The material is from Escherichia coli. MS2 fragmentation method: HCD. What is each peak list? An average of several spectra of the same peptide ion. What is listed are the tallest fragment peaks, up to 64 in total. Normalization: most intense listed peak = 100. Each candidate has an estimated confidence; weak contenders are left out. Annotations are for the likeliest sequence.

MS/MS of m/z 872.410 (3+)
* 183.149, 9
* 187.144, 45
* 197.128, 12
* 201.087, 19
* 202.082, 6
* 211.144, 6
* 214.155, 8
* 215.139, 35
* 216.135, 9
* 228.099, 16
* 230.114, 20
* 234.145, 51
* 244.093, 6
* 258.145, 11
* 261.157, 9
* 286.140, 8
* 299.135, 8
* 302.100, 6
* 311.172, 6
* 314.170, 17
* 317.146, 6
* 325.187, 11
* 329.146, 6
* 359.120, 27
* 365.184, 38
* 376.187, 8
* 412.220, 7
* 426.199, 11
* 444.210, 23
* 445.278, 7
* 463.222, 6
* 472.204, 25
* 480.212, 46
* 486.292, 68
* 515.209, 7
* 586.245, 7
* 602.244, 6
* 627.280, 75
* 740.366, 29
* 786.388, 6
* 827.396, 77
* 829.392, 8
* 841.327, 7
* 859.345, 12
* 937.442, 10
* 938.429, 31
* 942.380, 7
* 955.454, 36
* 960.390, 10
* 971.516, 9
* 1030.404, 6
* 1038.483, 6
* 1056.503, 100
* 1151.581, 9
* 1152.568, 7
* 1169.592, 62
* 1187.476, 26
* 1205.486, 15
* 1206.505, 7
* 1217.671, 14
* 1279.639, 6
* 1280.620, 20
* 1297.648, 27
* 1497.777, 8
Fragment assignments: {"234.145": "y2 +SK", "365.184": "y3 +M", "480.212": "y4 +D", "627.280": "y5 +F", "740.366": "y6 +I", "827.396": "y7 +S", "955.454": "y8 +Q", "1056.503": "y9 +T", "1169.592": "y10 +L", "1297.648": "y11 +Q", "302.100": "b3 +DAN(+0.98)", "359.120": "b4 +G", "472.204": "b5 +I", "586.245": "b6 +N", "859.345": "b9 +SN(+0.98)A", "960.390": "b10 +T", "1205.486": "b13 +SAS", "216.135": "y2-H2O", "937.442": "y8-H2O", "938.429": "y8-NH3", "1038.483": "y9-H2O", "1151.581": "y10-H2O", "1152.568": "y10-NH3", "1279.639": "y11-H2O", "1280.620": "y11-NH3", "841.327": "b9-H2O", "942.380": "b10-H2O", "1030.404": "b11-NH3", "1187.476": "b13-H2O", "444.210": "a5", "187.144": "LT-CO internal", "197.128": "LT-H2O internal", "202.082": "NS internal", "215.139": "LT internal", "230.114": "TQ internal", "244.093": "AN(+0.98)G internal", "261.157": "IF internal", "286.140": "N(+0.98)GI internal", "299.135": "TQS-H2O internal", "317.146": "TQS internal", "376.187": "IFD internal", "463.222": "SIFD internal", "1206.505": "b13 13C"}
Assignment: DAN(+0.98)GINSN(+0.98)ATSASLQLTQSIFDMSK - high; DAN(+0.98)GIN(+0.98)SNATSASLQLTQSIFDMSK - very low
The doubt is over which residue is modified.
Theoretical neutral mass: 2614.2068 Da; Intensity explained: 79%; From protein: Outer membrane protein TolC (tolC, P02930); Location: 78-102; Species: Escherichia coli